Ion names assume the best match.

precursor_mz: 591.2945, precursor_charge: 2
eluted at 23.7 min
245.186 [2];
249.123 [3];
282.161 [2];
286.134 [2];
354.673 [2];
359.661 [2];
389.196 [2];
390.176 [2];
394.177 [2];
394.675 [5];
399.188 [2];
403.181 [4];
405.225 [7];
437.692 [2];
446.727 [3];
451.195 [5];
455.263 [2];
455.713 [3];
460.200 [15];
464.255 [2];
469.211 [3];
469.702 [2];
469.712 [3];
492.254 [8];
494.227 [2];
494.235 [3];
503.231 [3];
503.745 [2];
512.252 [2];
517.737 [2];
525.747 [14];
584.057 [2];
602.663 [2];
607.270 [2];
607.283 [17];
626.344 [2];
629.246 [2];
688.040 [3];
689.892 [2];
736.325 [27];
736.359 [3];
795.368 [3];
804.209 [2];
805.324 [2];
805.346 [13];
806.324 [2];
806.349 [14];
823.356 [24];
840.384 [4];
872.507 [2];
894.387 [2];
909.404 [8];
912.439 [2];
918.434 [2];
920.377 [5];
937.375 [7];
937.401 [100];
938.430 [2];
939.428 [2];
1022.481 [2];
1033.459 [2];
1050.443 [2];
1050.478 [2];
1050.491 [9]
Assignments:
- 245.186: y2 +IL
- 405.225: b3 +RTF
- 492.254: b4 +S
- 607.283: b5 +D
- 736.325: b6 +E
- 823.356: b7 +S
- 937.401: b8 +N
- 469.211: b8^2
- 1050.491: b9 +I
- 525.747: b9^2
- 359.661: b6-H2O^2
- 805.346: b7-H2O
- 806.324: b7-NH3
- 403.181: b7-H2O^2
- 920.377: b8-NH3
- 460.200: b8-H2O^2
- 1033.459: b9-NH3
- 795.368: a7
- 909.404: a8
- 249.123: TF internal
- 469.712: b8^2+i
- 806.349: b7-H2O+i
Best match: RTFSDESNIL 0.99
Mods: none
Explained intensity: 74%
Taxon: Mus musculus
Measured neutral mass: 1180.574 Da
Order taken from the database: R1-F3

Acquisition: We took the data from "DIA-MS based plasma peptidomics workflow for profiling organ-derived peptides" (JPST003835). The sample is from Mus musculus. Experimental condition: material: liver; extract: endogenous peptide extract. Proteolytic digestion was not part of the sample preparation. Mass spectrometer used: timsTOF HT.